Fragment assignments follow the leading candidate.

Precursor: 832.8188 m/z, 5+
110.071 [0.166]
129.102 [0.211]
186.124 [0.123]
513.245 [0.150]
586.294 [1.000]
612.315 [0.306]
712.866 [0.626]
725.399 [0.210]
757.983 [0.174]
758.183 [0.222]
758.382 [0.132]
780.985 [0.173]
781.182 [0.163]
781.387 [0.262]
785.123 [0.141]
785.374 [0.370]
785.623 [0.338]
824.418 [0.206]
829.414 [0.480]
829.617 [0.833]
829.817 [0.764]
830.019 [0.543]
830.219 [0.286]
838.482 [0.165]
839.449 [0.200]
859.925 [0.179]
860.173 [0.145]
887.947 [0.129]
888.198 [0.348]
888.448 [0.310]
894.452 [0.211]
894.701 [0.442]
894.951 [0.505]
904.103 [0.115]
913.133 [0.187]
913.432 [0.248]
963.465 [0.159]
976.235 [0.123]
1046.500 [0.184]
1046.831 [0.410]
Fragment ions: 586.294 -> y5; 829.414 -> y7 +KD; 712.866 -> y13++; 963.465 -> y17++; 1046.500 -> y27+++; 513.245 -> b4; 612.315 -> b5 +V; 725.399 -> b6 +I; 838.482 -> b7 +I; 110.071 -> imm(H); 1046.831 -> y27+++ M+1
Candidates: {"FLDHVIIGKPTETTNKNYYSYNHPGGDRLKDPGQER": "good"}
Modifications: none
Chemical formula: C184H279N53O58
Calculated monoisotopic mass: 4159.0512 Da
Intensity explained: 32%
Taxon: Akkermansia muciniphila
Stretches of unproven order: F1-H4, G8-K9, P10-Y19, S20-H23, P24-L29, K30-D31, P32-R36

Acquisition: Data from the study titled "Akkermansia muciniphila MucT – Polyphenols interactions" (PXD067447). Source species: Akkermansia muciniphila ATCC BAA-835. The sample: strain: MucT (ATCC BAA-835); material: cells; medium: basal medium; treatment: vehicle control; time: 21 h. Peptides were generated by digestion with trypsin. Data were collected with HCD fragmentation on Orbitrap Exploris 480.